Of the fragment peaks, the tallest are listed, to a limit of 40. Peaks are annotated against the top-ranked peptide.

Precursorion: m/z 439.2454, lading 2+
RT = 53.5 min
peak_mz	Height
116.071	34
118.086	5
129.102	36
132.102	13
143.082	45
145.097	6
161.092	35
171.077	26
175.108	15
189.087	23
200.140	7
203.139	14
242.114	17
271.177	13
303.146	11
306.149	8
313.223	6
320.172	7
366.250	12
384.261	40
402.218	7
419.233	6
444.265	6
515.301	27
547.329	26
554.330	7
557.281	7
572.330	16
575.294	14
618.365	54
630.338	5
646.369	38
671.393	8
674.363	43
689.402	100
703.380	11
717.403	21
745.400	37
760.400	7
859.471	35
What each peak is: y1 118.09, y2 175.11, y3 306.15, y4 419.23, y5 547.33, y6 618.37, y7 689.40, b2 189.09, b7 703.38, b8 760.40, b2-H2O 171.08, b3-H2O 242.11, b6-H2O 554.33, a2 161.09, int AA 143.08, int AK 200.14, int AAK 271.18, int AKI 313.22, int AAKI 384.26, int AKIM 444.27
Candidate peptides:
1) STAAKIMGV	0.99
Mods: none; Theoretical neutral mass: 876.4739 Da; Precursor error: +2.7 ppm; Share of listed intensity explained: 54%; Backbone bonds with an ion: 7 of 8; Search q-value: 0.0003; Residues whose order the peaks leave open: S1-T2

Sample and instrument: The sample was sourced from Homo sapiens. The peptides under study were measured in the absence of a protease digestion step. Which instrument? Orbitrap Ascend.